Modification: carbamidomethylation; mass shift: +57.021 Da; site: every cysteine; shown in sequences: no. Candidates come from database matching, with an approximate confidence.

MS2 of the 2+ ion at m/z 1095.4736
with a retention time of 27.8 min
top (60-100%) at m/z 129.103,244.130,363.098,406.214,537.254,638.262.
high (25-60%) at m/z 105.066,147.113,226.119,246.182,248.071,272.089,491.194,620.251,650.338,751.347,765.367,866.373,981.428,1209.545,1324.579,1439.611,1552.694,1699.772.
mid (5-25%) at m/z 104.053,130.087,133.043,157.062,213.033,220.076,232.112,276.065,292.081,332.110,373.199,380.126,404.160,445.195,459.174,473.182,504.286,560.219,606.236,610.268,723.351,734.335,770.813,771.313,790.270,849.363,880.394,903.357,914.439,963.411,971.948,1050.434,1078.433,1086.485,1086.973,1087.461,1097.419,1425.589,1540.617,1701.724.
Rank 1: SCDKFLDDDLTDDIMCVK
Reliability: firm, 99%
Modifications: only the fixed ones | Formula: C90H144N22O35S3 | Error: -0.0 ppm | Backbone bonds with an ion: 14 of 17 | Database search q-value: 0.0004 | Source protein: Alpha-lactalbumin (LALBA, P00711) | Taxon: Bos taurus | Peptide ends: one end was not made by the enzyme
Explained peaks:
- 104.053: immonium M
- 129.103: y1-H2O+
- 130.087: y1-NH3+
- 133.043: immonium C(cam)
- 147.113: y1+
- 220.076: a2+
- 244.130: internal DK
- 246.182: y2+
- 248.071: b2+
- 276.065: internal CD
- 292.081: internal MC
- 332.110: internal TDD
- 363.098: b3+
- 404.160: internal CDK
- 406.214: y3+
- 445.195: internal DDLT
- 459.174: internal LDDD
- 473.182: b4-H2O+
- 491.194: b4+
- 504.286: internal DKFL
- 537.254: y4+
- 610.268: a5+
- 620.251: b5-H2O+
- 638.262: b5+
- 650.338: y5+
- 723.351: a6+
- 751.347: b6+
- 765.367: y6+
- 770.813: b13++
- 771.313: b13++ iso1
- 866.373: b7+
- 880.394: y7+
- 914.439: y15++
- 971.948: y16++
- 1086.973: p-NH3++
- 1209.545: y10+
- 1324.579: y11+
- 1425.589: b12+
- 1439.611: y12+
- 1540.617: b13+
- 1552.694: y13+
- 1699.772: y14+

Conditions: The material is from Homo sapiens. Sample conditions: material: ancient tooth. Digest: trypsin. Mass spectrometer: Orbitrap Exploris 480.